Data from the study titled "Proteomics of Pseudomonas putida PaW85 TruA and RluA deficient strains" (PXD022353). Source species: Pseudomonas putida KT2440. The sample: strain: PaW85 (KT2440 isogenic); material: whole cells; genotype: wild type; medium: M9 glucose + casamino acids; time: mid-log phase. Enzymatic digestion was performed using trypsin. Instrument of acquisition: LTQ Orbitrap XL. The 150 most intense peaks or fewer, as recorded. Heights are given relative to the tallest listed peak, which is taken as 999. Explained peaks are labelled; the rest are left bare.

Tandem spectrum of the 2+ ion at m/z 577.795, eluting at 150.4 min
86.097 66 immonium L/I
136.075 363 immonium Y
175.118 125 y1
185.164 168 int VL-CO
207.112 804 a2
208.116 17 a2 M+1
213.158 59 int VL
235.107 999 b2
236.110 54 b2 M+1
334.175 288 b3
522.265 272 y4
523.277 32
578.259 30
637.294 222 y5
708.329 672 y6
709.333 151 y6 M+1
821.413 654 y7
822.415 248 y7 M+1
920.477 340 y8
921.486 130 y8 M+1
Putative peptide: AYVLADFAER (prob. 99%)
Theoretical neutral mass: 1153.5768 Da; Share of listed intensity explained: 99%; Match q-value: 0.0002; Precursor neutral mass: 1153.575 Da; Order not fixed by the main ion series: A1-Y2, F7-E9